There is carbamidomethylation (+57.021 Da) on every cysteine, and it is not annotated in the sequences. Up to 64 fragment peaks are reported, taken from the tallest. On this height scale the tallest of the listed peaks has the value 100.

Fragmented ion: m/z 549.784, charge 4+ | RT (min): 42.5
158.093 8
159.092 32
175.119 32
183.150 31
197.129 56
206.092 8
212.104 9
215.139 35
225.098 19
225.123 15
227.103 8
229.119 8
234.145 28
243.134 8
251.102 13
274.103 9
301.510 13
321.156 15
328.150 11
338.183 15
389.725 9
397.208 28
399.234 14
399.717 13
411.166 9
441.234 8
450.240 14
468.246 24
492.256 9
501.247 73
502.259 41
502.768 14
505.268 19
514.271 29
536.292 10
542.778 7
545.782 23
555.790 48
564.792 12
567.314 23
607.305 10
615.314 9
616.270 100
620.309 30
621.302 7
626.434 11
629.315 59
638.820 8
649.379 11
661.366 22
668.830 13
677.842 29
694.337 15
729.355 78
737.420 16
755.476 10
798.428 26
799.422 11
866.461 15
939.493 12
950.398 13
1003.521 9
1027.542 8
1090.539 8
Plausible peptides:
* RLEVYHTQTEPIIDYYR [99%]
Formula: C100H150N26O30
Calculated mass: 2195.1011 Da
Share of listed intensity explained: 57%
Bond coverage: 13 of 16
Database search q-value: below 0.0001
From protein: Adenylate kinase (adk, A0ABY6IA72)
Taxon: Streptomyces peucetius
Assignments: 158.093 is y1-NH3+, 175.119 is y1+, 215.139 is int(LE-CO), 225.123 is int(LE-H2O), 227.103 is int(EP), 229.119 is int(EV), 243.134 is int(LE), 321.156 is y2-NH3+, 328.150 is int(TEP), 338.183 is y2+, 399.234 is b3+, 399.717 is b6++, 441.234 is b7-H2O++, 450.240 is b7++, 501.247 is y3+, 505.268 is b8-H2O++, 514.271 is b8++, 555.790 is b9-H2O++, 564.792 is b9++, 616.270 is y4+, 620.309 is b15+++, 629.315 is b10++, 661.366 is b5+, 668.830 is b11-H2O++, 677.842 is b11++, 729.355 is y5+, 798.428 is b6+, 939.493 is y7+, 1027.542 is b8+

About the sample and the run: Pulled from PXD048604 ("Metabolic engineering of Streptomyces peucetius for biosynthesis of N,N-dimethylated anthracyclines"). The biological source of the sample is Streptomyces peucetius subsp. caesius. Cleavage enzyme: trypsin. Fragmentation: HCD; instrument: Q Exactive HF.